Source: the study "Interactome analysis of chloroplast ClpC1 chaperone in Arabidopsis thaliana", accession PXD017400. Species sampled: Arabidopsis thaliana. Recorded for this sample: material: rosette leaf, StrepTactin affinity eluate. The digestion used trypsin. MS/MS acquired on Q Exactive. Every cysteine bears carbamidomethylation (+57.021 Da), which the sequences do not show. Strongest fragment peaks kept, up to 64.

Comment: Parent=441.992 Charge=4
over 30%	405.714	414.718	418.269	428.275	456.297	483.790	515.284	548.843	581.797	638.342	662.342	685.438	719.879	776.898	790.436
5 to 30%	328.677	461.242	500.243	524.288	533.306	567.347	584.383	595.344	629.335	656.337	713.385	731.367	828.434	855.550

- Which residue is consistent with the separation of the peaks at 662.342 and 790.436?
  Gap: 128.094 | Match: lysine (K) | Residue mass: 128.095

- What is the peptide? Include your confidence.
  - LVNYLDEKKEDTGIK (prob. 99%)

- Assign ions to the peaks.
  y4 418.269, y6 662.342, y7 790.436, y9²⁺ 524.288, y10²⁺ 581.797, y11²⁺ 638.342, y12²⁺ 719.879, y13²⁺ 776.898, y5-H2O 515.284, y11-H2O²⁺ 629.335

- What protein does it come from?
  Dual specificity phosphatase Cdc25 (CDC25, Q8GY31), residues 100 to 114 (shared; other genes: 2).

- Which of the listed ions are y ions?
  y4, y6, y7, y9, y10, y11, y12 and y13.

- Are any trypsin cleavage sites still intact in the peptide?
  Number missed: 2, directly after K8 and K9.